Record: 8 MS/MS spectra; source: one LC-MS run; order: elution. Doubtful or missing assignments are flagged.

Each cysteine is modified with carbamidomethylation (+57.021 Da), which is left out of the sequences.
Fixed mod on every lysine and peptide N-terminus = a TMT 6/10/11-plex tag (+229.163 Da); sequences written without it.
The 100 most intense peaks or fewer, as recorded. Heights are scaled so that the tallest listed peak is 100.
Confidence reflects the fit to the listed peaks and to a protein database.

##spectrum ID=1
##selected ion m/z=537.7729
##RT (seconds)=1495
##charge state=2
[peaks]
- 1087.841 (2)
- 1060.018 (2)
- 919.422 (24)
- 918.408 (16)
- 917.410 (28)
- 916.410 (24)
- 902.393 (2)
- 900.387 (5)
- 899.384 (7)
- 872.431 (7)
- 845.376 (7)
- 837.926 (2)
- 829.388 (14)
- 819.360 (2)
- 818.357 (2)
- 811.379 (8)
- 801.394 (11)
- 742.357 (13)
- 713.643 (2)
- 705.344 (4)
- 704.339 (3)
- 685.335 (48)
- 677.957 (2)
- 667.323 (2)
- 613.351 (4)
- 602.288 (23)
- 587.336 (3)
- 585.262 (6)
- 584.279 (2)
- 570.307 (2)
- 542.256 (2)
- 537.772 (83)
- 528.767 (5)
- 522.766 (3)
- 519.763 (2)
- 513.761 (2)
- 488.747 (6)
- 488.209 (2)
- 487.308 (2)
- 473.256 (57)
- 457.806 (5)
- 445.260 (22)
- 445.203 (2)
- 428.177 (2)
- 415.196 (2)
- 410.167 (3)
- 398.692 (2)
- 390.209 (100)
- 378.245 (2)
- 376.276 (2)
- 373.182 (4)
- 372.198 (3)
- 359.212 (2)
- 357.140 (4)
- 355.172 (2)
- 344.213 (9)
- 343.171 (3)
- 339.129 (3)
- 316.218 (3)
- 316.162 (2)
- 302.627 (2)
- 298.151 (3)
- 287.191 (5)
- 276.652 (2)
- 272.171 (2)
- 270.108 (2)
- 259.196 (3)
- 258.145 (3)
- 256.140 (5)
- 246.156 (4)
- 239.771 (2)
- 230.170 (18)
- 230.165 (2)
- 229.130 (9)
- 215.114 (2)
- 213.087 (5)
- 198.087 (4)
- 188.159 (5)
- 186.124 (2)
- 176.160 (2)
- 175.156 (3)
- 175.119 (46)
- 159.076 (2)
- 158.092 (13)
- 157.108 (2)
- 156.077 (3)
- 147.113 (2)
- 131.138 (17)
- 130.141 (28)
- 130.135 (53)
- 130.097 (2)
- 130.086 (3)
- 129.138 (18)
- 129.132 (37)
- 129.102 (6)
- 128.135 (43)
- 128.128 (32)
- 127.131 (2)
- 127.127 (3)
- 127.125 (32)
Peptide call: GGEPDGSAR
Match confidence: 0.99
Not ruled out: nothing close
Modifications: only the fixed ones; Explained intensity: 76%; Backbone bonds with an ion: 8 of 8; Protein: La-related protein 1 (LARP1, Q6PKG0)
Explained peaks: 127.125 reporter ion, 127.127 reporter ion, 127.131 reporter ion, 128.128 reporter ion, 128.135 reporter ion, 129.132 reporter ion, 129.138 reporter ion, 130.135 reporter ion, 130.141 reporter ion, 131.138 reporter ion, 157.108 y1-18, 158.092 y1-17, 159.076 internal SA, 175.119 y1, 213.087 internal PD, 229.130 y2-17, 230.170 whole tag, 246.156 y2, 259.196 a1, 270.108 internal PDG, 287.191 b1, 316.162 y3-17, 316.218 a2, 344.213 b2, 357.140 internal PDGS, 372.198 y4-18, 373.182 y4-17, 390.209 y4, 428.177 internal PDGSA, 445.260 a3, 473.256 b3, 488.209 y5-17, 528.767 precursor-18^2, 537.772 precursor^2, 570.307 b4, 584.279 y6-18, 585.262 y6-17, 602.288 y6, 667.323 b5-18, 685.335 b5, 742.357 b6, 801.394 a7, 811.379 b7-18, 829.388 b7

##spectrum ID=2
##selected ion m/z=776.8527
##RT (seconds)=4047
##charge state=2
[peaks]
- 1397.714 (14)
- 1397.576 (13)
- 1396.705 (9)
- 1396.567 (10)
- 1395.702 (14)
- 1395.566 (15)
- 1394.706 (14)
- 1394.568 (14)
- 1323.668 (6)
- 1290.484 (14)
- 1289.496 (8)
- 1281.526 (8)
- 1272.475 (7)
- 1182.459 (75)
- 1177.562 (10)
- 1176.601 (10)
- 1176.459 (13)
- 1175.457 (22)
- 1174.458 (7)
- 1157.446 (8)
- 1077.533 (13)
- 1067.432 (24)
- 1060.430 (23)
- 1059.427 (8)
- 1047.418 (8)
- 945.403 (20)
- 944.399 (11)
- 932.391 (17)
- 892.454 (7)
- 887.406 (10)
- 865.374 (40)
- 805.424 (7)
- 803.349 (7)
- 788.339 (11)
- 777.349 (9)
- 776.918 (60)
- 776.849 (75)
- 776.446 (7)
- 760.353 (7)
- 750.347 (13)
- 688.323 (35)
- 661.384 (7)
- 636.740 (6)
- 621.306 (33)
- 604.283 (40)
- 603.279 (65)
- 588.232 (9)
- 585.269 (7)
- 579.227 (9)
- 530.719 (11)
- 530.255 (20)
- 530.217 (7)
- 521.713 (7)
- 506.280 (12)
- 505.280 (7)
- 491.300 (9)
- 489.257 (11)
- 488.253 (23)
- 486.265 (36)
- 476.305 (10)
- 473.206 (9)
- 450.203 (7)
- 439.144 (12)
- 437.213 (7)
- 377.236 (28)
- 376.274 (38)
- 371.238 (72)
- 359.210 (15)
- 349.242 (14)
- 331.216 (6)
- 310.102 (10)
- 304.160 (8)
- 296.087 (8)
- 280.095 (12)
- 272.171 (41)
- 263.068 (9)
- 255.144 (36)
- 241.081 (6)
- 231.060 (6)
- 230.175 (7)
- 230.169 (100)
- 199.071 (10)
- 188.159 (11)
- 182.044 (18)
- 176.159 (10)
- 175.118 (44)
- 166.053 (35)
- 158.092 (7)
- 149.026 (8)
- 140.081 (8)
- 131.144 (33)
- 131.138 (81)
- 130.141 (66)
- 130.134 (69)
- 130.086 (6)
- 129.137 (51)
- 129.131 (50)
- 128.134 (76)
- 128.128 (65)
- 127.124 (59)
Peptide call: FEDEDSDDVPR
Match confidence: 0.99
Not ruled out: nothing close
Modifications: only the fixed ones; Explained intensity: 59%; Backbone bonds with an ion: 9 of 10; Protein: RNA-binding protein 25 (RBM25, P49756)
Explained peaks: 127.124 reporter ion, 128.128 reporter ion, 128.134 reporter ion, 129.131 reporter ion, 129.137 reporter ion, 130.134 reporter ion, 130.141 reporter ion, 131.138 reporter ion, 131.144 reporter ion, 158.092 y1-17, 175.118 y1, 230.169 whole tag, 255.144 y2-17, 272.171 y2, 349.242 a1, 371.238 y3, 377.236 b1, 486.265 y4, 506.280 b2, 621.306 b3, 688.323 y6, 750.347 b4, 776.849 precursor^2, 777.349 precursor^2 13C, 803.349 y7, 865.374 b5, 932.391 y8, 1047.418 y9, 1067.432 b7, 1182.459 b8, 1281.526 b9

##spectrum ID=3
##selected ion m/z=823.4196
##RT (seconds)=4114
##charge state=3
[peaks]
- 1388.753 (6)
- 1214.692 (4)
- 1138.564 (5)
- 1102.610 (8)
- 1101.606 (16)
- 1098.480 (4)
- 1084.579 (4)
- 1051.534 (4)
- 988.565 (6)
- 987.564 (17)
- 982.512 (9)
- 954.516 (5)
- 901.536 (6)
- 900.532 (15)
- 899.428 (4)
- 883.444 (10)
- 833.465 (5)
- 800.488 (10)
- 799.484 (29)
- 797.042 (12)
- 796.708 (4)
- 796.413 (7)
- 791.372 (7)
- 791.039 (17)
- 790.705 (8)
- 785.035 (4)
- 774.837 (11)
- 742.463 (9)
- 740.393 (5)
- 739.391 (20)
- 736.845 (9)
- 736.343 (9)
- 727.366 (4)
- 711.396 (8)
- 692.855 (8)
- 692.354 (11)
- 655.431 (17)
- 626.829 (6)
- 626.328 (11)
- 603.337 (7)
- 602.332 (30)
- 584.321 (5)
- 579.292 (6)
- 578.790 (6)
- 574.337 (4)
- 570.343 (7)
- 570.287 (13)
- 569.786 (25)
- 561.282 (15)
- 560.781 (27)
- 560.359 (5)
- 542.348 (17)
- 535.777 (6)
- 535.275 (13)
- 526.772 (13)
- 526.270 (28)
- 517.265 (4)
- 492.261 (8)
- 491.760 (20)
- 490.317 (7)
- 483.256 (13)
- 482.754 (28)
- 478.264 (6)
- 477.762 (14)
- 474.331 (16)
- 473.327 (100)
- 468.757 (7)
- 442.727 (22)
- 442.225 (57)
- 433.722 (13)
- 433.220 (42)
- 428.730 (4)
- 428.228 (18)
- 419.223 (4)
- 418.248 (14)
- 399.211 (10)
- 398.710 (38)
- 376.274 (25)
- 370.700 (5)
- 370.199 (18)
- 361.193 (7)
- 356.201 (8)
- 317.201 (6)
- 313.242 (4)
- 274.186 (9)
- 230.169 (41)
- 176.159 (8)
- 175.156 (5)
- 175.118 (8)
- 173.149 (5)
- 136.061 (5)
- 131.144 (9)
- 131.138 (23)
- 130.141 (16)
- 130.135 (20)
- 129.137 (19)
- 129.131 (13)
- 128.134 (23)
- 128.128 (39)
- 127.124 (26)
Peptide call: STPSHGSVSSLNSTGSLS[Phospho]PK
Match confidence: 0.98
Not ruled out: nothing close
Modifications: phosphorylation on S18; Explained intensity: 80%; Backbone bonds with an ion: 12 of 19; Protein: Epidermal growth factor receptor substrate 15-like 1 (EPS15L1, Q9UBC2)
Explained peaks: 127.124 reporter ion, 128.128 reporter ion, 128.134 reporter ion, 129.131 reporter ion, 129.137 reporter ion, 130.135 reporter ion, 130.141 reporter ion, 131.138 reporter ion, 131.144 reporter ion, 230.169 whole tag, 317.201 b1, 361.193 b5-18^2, 370.199 b5^2, 370.700 b5^2 13C, 376.274 y1, 398.710 b6^2, 399.211 b6^2 13C, 418.248 b2, 433.220 b7-18^2, 433.722 b7-18^2 13C, 442.225 b7^2, 442.727 b7^2 13C, 473.327 y2, 474.331 y2 13C, 482.754 b8-18^2, 483.256 b8-18^2 13C, 491.760 b8^2, 492.261 b8^2 13C, 526.270 b9-18^2, 526.772 b9-18^2 13C, 535.275 b9^2, 535.777 b9^2 13C, 542.348 y3-98, 569.786 b10-18^2, 570.287 b10-18^2 13C, 574.337 a4, 578.790 b10^2, 579.292 b10^2 13C, 584.321 b4-18, 602.332 b4, 603.337 b4 13C, 626.328 b11-18^2, 626.829 b11-18^2 13C, 655.431 y4-98, 692.354 b12^2, 692.855 b12^2 13C, 711.396 a5, 739.391 b5, 740.393 b5 13C, 742.463 y5-98, 796.413 b6, 799.484 y6-98, 800.488 y6-98 13C, 883.444 b7, 900.532 y7-98, 901.536 y7-98 13C, 954.516 a8, 982.512 b8, 987.564 y8-98, 988.565 y8-98 13C, 1051.534 b9-18, 1101.606 y9-98, 1102.610 y9-98 13C, 1138.564 b10-18, 1214.692 y10-98, 1388.753 y12-98

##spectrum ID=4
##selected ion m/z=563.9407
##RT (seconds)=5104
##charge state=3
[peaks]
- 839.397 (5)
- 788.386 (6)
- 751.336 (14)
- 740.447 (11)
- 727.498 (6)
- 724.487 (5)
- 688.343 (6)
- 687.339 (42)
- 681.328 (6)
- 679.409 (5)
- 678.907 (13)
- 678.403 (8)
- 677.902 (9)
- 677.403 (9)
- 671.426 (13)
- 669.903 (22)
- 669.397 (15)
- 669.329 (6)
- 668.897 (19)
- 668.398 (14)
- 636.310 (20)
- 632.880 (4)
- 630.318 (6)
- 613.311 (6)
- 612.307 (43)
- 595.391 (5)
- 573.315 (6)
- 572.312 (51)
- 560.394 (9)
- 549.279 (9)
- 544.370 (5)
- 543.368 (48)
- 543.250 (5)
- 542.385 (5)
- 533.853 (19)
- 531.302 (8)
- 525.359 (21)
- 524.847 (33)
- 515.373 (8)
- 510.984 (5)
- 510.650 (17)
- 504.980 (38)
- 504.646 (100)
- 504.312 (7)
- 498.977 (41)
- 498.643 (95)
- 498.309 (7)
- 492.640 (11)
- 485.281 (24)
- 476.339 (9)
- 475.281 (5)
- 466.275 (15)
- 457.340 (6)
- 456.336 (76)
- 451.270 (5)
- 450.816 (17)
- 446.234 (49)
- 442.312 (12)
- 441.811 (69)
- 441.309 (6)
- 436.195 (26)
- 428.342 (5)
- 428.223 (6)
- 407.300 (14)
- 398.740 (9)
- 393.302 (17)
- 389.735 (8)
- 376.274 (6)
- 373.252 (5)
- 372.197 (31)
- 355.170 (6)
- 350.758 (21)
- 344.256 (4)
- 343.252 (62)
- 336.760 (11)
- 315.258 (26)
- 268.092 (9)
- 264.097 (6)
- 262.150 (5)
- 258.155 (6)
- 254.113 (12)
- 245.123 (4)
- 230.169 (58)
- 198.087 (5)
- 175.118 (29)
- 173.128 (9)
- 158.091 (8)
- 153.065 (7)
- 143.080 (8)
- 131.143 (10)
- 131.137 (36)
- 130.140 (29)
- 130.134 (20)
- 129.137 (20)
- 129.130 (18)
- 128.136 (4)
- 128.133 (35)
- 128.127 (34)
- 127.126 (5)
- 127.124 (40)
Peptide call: ILSQS[Phospho]TDSLNM[Oxidation]R
Match confidence: 0.65
Not ruled out: ILSQST[Phospho]DSLNM[Oxidation]R (prob. 0.30)
Protein: Rho guanine nucleotide exchange factor 2 (ARHGEF2, Q92974)
Explained peaks (first sequence): 127.124 reporter ion, 127.126 reporter ion, 128.127 reporter ion, 128.133 reporter ion, 128.136 reporter ion, 129.130 reporter ion, 129.137 reporter ion, 130.134 reporter ion, 130.140 reporter ion, 131.137 reporter ion, 131.143 reporter ion, 153.065 y2-17^2, 158.091 y1-17, 175.118 y1, 230.169 whole tag, 258.155 y2-64, 315.258 a1, 343.252 b1, 344.256 b1 13C, 372.197 y3-64, 428.342 a2, 436.195 y3, 456.336 b2, 457.340 b2 13C, 485.281 y4-64, 515.373 a3, 525.359 b3-18, 543.368 b3, 544.370 b3 13C, 549.279 y4, 572.312 y5-64, 573.315 y5-64 13C, 636.310 y5, 671.426 b4, 687.339 y6-64, 688.343 y6-64 13C, 740.447 b5-98, 751.336 y6, 788.386 y7-64

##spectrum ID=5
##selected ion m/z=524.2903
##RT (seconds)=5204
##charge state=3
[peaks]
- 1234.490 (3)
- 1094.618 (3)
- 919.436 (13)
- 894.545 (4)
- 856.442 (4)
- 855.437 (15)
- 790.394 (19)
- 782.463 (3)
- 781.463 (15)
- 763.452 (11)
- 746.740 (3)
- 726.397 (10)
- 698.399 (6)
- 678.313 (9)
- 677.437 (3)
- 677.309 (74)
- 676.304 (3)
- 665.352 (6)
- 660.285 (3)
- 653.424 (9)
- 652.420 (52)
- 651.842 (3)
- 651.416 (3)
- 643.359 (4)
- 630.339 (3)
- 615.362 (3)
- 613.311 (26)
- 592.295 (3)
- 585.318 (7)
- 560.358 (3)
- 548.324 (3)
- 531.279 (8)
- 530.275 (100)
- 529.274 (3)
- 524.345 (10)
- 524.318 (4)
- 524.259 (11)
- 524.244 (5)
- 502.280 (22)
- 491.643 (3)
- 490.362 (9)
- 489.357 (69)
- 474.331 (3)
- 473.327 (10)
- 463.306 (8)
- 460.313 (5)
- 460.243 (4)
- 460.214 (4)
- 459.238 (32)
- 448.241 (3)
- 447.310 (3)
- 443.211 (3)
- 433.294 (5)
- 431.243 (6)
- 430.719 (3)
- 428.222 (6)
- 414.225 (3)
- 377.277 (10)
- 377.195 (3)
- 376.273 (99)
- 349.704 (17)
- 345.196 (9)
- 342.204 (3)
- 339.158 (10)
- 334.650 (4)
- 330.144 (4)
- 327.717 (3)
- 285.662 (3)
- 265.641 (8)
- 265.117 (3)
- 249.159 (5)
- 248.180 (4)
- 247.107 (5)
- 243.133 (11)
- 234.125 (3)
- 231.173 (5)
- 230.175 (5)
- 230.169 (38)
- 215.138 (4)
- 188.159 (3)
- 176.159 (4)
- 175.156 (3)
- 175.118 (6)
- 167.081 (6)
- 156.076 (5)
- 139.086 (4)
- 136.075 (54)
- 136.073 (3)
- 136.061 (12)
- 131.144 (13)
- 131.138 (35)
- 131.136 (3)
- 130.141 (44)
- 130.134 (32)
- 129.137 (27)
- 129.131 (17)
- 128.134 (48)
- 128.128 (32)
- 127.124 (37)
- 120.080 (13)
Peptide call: DNAM[Oxidation]LEYLK
Match confidence: 0.99
Not ruled out: nothing close
Modifications: oxidation on M4; Explained intensity: 79%; Backbone bonds with an ion: 8 of 8; Protein: Ezrin (EZR, P15311)
Explained peaks: 127.124 reporter ion, 128.128 reporter ion, 128.134 reporter ion, 129.131 reporter ion, 129.137 reporter ion, 130.134 reporter ion, 130.141 reporter ion, 131.136 reporter ion, 131.138 reporter ion, 131.144 reporter ion, 136.075 imm Y, 215.138 internal LE-28, 230.169 whole tag, 231.173 whole tag 13C, 243.133 internal LE, 345.196 b1, 376.273 y1, 377.277 y1 13C, 431.243 a2, 459.238 b2, 460.243 b2 13C, 489.357 y2, 490.362 y2 13C, 502.280 a3, 530.275 b3, 531.279 b3 13C, 613.311 b4-64, 652.420 y3, 653.424 y3 13C, 660.285 b4-17, 677.309 b4, 678.313 b4 13C, 726.397 b5-64, 763.452 y4-18, 781.463 y4, 782.463 y4 13C, 790.394 b5, 855.437 b6-64, 856.442 b6-64 13C, 894.545 y5, 919.436 b6

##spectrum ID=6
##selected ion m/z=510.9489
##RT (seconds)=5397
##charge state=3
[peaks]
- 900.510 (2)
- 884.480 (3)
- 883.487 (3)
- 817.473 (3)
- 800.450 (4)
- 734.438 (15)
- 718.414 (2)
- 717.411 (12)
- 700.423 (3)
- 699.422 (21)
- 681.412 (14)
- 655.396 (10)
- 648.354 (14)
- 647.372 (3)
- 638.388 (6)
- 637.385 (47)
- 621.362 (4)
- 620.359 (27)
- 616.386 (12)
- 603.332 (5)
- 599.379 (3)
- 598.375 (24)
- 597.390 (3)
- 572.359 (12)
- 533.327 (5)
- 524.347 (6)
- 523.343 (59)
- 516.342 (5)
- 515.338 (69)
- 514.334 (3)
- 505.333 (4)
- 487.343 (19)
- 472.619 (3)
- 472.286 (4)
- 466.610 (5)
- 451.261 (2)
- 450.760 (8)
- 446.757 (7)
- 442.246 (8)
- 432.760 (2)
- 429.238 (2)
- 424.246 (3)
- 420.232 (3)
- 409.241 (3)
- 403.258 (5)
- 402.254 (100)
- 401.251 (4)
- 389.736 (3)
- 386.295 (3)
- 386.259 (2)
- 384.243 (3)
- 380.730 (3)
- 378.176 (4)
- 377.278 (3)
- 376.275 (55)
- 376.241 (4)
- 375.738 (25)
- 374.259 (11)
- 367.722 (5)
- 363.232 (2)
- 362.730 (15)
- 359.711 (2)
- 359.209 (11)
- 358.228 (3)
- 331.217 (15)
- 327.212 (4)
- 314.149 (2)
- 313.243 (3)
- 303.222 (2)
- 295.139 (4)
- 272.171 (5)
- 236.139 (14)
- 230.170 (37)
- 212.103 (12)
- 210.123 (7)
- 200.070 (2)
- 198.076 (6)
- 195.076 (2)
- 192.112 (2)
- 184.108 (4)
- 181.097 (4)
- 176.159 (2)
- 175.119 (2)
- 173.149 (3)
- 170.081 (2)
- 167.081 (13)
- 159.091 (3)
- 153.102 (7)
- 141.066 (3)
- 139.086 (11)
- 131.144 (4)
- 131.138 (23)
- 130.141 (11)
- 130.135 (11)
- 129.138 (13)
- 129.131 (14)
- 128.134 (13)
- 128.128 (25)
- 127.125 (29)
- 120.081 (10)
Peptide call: TAITT[Phospho]PNFK
Match confidence: 0.99
Not ruled out: nothing close
Modifications: phosphorylation on T5; Explained intensity: 72%; Backbone bonds with an ion: 8 of 8; Protein: Nucleolar and spindle-associated protein 1 (NUSAP1, Q9BXS6)
Explained peaks: 120.081 imm F, 127.125 reporter ion, 128.128 reporter ion, 128.134 reporter ion, 129.131 reporter ion, 129.138 reporter ion, 130.135 reporter ion, 130.141 reporter ion, 131.138 reporter ion, 131.144 reporter ion, 184.108 internal PN-28, 212.103 internal PN, 230.170 whole tag, 303.222 a1, 331.217 b1, 359.209 y4-17^2, 359.711 y4-17^2 13C, 367.722 y4^2, 374.259 a2, 376.275 y1, 377.278 y1 13C, 384.243 b2-18, 402.254 b2, 403.258 b2 13C, 409.241 y5-98^2, 487.343 a3, 505.333 y2-18, 515.338 b3, 516.342 b3 13C, 523.343 y2, 524.347 y2 13C, 598.375 b4-18, 599.379 b4-18 13C, 616.386 b4, 620.359 y3-17, 621.362 y3-17 13C, 637.385 y3, 638.388 y3 13C, 699.422 b5-98, 700.423 b5-98 13C, 717.411 y4-17, 718.414 y4-17 13C, 734.438 y4, 817.473 y5-98

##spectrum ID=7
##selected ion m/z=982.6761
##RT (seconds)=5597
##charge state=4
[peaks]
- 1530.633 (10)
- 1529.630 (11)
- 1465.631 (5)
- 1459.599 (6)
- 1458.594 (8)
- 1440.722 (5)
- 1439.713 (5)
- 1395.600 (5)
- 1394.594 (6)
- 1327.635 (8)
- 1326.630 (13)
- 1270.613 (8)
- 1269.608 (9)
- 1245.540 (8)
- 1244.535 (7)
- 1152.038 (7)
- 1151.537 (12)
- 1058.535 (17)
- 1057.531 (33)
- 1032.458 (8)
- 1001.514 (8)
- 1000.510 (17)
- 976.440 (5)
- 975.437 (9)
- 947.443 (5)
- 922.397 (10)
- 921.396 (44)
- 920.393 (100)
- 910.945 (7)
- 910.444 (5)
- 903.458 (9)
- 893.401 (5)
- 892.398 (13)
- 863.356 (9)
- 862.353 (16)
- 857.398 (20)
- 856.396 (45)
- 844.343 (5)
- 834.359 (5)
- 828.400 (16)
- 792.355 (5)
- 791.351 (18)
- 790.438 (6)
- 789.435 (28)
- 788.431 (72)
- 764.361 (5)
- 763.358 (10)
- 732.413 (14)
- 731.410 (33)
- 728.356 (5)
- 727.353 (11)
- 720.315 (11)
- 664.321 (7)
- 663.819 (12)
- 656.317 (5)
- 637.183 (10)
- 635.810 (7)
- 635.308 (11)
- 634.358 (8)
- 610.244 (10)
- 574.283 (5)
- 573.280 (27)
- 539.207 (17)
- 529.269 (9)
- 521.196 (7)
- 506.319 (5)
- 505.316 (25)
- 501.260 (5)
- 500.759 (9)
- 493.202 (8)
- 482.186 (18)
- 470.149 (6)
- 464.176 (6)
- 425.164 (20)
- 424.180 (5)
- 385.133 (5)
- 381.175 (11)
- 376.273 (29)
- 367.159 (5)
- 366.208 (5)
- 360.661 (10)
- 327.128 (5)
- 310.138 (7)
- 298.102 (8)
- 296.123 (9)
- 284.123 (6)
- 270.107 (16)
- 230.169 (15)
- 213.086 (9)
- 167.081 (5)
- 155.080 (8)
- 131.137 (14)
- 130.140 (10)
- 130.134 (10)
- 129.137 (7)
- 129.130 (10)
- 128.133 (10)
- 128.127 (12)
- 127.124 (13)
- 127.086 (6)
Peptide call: GGGGDM[Oxidation]AEPS[Phospho]EAGDAPPDDGPPGELGPDGPDGPEEK
Match confidence: 0.99
Not ruled out: nothing close
Modifications: oxidation on M6 and phosphorylation on S10; Explained intensity: 84%; Backbone bonds with an ion: 16 of 35; Protein: U1 small nuclear ribonucleoprotein 70 kDa (SNRNP70, P08621)
Explained peaks: 127.086 internal GP-28, 127.124 reporter ion, 128.127 reporter ion, 128.133 reporter ion, 129.130 reporter ion, 129.137 reporter ion, 130.134 reporter ion, 130.140 reporter ion, 131.137 reporter ion, 155.080 internal GP, 213.086 internal PD, 230.169 whole tag, 270.107 internal DGP, 284.123 internal DAP, 310.138 internal PPD, 327.128 internal GPDG, 366.208 y4^2, 367.159 internal DGPP, 376.273 y1, 381.175 internal DAPP, 385.133 internal PDDG, 425.164 internal PPDD, 482.186 internal PPDDG, 500.759 y7^2, 501.260 y7^2 13C, 505.316 y2, 506.319 y2 13C, 529.269 y8^2, 539.207 internal PDGPDG, 573.280 b5, 574.283 b5 13C, 634.358 y3, 635.308 y10^2, 635.810 y10^2 13C, 637.183 internal PS[Phospho]EAGD, 656.317 b6-64, 663.819 y11^2, 664.321 y11^2 13C, 720.315 b6, 727.353 b7-64, 728.356 b7-64 13C, 731.410 y4, 732.413 y4 13C, 763.358 a7, 764.361 a7 13C, 788.431 y5, 789.435 y5 13C, 790.438 y5 13C2, 791.351 b7, 792.355 b7 13C, 856.396 b8-64, 857.398 b8-64 13C, 892.398 a8, 893.401 a8 13C, 903.458 y6, 910.444 y16^2, 910.945 y16^2 13C, 920.393 b8, 921.396 b8 13C, 922.397 b8 13C2, 1000.510 y7, 1001.514 y7 13C, 1057.531 y8, 1058.535 y8 13C, 1269.608 y10, 1270.613 y10 13C, 1326.630 y11, 1327.635 y11 13C, 1439.713 y12, 1440.722 y12 13C, 1458.594 b14-98, 1459.599 b14-98 13C, 1529.630 b15-98, 1530.633 b15-98 13C

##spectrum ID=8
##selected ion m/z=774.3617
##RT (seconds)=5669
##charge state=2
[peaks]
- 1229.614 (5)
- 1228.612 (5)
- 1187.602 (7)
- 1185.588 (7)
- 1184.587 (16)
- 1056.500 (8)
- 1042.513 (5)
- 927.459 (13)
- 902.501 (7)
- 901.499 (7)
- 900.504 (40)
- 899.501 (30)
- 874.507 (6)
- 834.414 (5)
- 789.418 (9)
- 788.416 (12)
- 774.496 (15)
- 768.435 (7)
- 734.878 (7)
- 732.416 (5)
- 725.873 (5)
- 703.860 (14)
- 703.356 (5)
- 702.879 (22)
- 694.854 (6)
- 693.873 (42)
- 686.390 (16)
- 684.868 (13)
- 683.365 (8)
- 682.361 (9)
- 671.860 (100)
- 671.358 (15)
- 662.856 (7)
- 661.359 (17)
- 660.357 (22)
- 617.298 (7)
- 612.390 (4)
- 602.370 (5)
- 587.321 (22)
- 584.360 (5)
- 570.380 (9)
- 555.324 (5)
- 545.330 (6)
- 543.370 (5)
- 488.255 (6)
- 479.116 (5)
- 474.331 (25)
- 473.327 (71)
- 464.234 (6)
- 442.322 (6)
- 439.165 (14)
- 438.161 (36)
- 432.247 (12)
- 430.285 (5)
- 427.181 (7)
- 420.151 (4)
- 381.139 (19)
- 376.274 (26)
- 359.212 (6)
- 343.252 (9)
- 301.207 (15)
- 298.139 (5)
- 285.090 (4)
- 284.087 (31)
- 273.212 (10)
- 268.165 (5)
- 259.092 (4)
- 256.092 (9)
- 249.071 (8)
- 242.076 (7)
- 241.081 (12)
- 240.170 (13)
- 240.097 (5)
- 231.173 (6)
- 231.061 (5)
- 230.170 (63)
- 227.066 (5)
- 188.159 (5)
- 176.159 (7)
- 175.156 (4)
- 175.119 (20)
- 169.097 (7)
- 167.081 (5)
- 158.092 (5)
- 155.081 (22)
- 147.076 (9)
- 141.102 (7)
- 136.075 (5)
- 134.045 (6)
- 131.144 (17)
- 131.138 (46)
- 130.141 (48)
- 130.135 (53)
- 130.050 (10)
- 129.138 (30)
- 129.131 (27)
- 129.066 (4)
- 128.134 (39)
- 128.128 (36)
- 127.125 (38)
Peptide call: AMLDQLM[Oxidation]GTS[Phospho]R
Match confidence: 0.60
Not ruled out: AMLDQLM[Oxidation]GT[Phospho]SR (prob. 0.30)
Protein: Putative RNA-binding protein Luc7-like 2 (LUC7L2, Q9Y383)
Explained peaks (first sequence): 127.125 reporter ion, 128.128 reporter ion, 128.134 reporter ion, 129.131 reporter ion, 129.138 reporter ion, 130.135 reporter ion, 130.141 reporter ion, 131.138 reporter ion, 131.144 reporter ion, 158.092 y1-17, 175.119 y1, 230.170 whole tag, 231.173 whole tag 13C, 273.212 a1, 301.207 b1, 432.247 b2, 545.330 b3, 660.357 b4, 661.359 b4 13C, 788.416 b5, 789.418 b5 13C

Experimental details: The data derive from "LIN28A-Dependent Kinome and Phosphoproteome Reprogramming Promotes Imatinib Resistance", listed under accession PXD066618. The sample material stems from Homo sapiens. SP3 cleanup, LysC/trypsin digestion, TMT-11plex labelling with pervanadate-treated pTyr booster channel; SH2-superbinder pTyr enrichment then Ti4+-IMAC pSer/pThr enrichment; high-pH reversed-phase fractionation; nanoLC C18 on a Q Exactive Plus in DDA mode. Recorded for this sample: material: cells; medium: IMDM with GlutaMAX and 10% fetal bovine serum; extract: pSer/pThr phosphopeptides (Ti4+-IMAC). Enzyme used for proteolysis: trypsin. The peptide ions were fragmented by HCD; the mass spectrometer was Q Exactive Plus.